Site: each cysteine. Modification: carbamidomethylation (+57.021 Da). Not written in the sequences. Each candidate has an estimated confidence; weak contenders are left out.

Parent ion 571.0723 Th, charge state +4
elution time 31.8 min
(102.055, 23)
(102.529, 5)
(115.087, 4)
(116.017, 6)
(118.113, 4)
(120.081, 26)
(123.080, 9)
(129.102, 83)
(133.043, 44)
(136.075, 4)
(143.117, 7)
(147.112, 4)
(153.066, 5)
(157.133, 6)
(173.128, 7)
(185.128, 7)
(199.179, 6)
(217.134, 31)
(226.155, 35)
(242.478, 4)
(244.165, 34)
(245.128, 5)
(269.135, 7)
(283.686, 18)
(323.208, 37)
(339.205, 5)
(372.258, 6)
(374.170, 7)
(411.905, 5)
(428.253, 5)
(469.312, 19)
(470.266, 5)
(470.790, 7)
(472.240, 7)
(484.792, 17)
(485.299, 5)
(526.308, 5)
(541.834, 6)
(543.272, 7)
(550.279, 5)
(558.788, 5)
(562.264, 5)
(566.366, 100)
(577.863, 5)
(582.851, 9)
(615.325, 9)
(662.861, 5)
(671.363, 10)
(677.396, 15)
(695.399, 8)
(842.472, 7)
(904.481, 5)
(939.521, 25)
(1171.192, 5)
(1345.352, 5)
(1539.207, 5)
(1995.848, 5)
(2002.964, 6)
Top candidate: KVEDAKIAILTCPFEPPKPK
Assignment confidence: 99%
Molecular formula: C105H173N25O29S | Calculated mass: 2280.2552 Da | Precursor error: +2.2 ppm | Intensity explained: 80% | Cleavages seen: 14 of 19 | Source protein: T-complex protein 1 subunit epsilon (CCT5, P48643) | Position in protein: 242-261 | Precursor neutral mass: 2280.260 Da | Stretches of unproven order: K1-D4, I7-A8, L10-T11
Ions assigned: 102.055 Imm-E, 120.081 Imm-F, 129.102 y1-H2O, 133.043 Imm-C(cam), 147.112 y1, 157.133 IA-CO internal, 185.128 IA internal, 217.134 PF-CO internal, 226.155 y2-H2O, 244.165 y2, 245.128 PF internal, 283.686 y5²⁺, 323.208 PPK internal, 339.205 b3-H2O, 372.258 y3, 374.170 PFE internal, 428.253 b8²⁺, 469.312 y4, 470.266 y8²⁺, 472.240 b4, 484.792 b9²⁺, 543.272 b5, 550.279 y9²⁺, 566.366 y5, 582.851 b11-H2O²⁺, 662.861 b12-H2O²⁺, 671.363 b6, 677.396 y6-H2O, 695.399 y6, 842.472 y7, 939.521 y8

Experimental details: Organism: Homo sapiens. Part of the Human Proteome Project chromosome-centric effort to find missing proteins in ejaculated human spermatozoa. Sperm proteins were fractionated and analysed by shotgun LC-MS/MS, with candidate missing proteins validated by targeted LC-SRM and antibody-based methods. The sample: material: ejaculated spermatozoa. Digestion: trypsin. Fragmented by HCD.